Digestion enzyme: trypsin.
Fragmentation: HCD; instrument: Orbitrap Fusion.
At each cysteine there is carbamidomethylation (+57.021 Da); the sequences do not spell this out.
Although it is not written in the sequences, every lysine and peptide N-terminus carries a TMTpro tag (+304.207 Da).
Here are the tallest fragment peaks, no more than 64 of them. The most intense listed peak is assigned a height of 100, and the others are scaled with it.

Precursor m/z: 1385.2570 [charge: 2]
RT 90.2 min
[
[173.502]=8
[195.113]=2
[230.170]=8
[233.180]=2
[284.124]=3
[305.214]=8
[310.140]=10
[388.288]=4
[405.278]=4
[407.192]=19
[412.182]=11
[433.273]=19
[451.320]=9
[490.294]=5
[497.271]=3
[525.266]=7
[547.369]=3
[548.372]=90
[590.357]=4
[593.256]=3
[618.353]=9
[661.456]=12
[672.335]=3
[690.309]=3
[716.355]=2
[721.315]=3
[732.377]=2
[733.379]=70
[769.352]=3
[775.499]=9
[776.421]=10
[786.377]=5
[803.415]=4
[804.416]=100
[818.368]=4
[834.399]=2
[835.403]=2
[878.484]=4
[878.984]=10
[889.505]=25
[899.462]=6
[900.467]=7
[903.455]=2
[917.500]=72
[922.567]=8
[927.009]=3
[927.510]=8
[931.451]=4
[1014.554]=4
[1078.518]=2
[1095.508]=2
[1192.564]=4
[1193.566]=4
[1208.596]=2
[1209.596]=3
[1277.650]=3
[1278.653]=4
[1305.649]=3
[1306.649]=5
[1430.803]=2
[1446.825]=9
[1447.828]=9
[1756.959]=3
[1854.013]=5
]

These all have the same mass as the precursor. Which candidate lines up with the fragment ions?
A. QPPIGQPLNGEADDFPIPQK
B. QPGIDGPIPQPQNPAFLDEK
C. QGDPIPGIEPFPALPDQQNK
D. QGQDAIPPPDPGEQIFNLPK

D
The b and y ion matches total 3 for A, 2 for B, 3 for C and 15 for D.

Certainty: 0.99
Identified fragments: y1 451.320, y2 548.372, y3 661.456, y4 775.499, y5 922.567, y10 1446.825, y13²⁺ 878.484, y14²⁺ 927.009, b1 433.273, b2 490.294, b3 618.353, b4 733.379, b5 804.416, b6 917.500, b7 1014.554, b4-NH3 716.355, b6-NH3 900.467, b10-NH3 1306.649, a1 405.278, a3 590.357, a5 776.421, a6 889.505, internal PP 195.113, internal PGE 284.124, internal PPD 310.140, internal PPPD 407.192, internal PGEQ 412.182, internal PGEQI 525.266, internal PPDPGE 593.256, internal PGEQIF 672.335, intact tag 305.214, y10 13C 1447.828